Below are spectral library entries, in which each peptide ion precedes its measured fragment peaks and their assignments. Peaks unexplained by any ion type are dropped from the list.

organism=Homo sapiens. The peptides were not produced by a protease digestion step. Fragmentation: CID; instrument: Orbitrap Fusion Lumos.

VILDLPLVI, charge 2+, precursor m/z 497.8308
- 213.159; 1.78% = b(2)+
- 231.170; 6.38% = y(2)+
- 326.170; 7.10% = int DLP
- 441.271; 7.02% = b(4)+
- 441.306; 78.00% = y(4)+
- 554.354; 82.63% = b(5)+
- 651.408; 3.39% = b(6)+
- 764.491; 24.30% = b(7)+
- 782.502; 4.78% = y(7)+
- 845.548; 3.22% = b(8)-H2O+
- 863.560; 100.00% = b(8)+
Conf.: confident, 99%